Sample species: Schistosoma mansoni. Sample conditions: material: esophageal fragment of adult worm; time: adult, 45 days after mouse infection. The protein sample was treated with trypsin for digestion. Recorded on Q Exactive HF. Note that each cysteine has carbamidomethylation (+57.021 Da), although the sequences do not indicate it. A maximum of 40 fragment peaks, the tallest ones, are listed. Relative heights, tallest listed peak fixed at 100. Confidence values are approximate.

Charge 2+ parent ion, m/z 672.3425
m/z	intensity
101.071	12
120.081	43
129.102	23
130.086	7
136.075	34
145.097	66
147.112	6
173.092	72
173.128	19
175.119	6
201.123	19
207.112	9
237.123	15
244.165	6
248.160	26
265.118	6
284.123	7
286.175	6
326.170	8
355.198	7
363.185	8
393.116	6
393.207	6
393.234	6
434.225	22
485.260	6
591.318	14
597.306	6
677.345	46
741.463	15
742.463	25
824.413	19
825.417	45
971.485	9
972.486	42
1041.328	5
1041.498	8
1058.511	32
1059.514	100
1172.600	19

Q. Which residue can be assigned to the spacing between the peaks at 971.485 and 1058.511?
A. Observed difference: 87.026. Matching residue: serine (S). Residue mass: 87.032.

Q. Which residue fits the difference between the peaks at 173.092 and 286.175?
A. Subtraction gives 113.083, which matches the residue mass of leucine or isoleucine (L/I) (113.084).

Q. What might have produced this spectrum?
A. TAISFFSGVADTK (99%)

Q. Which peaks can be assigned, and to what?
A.
ion	m/z
F immonium	120.08
y1-H2O	129.10
y1-NH3	130.09
a2	145.10
y1	147.11
b2	173.09
int(IS-CO)	173.13
int(IS)	201.12
y2	248.16
b3	286.18
b4-H2O	355.20
y3	363.19
y4	434.23
y7	677.35
y8	824.41
y9	971.49
y10	1058.51

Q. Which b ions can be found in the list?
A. b2 and b3.

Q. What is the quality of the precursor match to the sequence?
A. Calculated m/z: 672.3457; error: -4.8 ppm.

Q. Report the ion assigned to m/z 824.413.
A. m/z 824.413 is y8: the last 8 residues (FSGVADTK), charge 1+.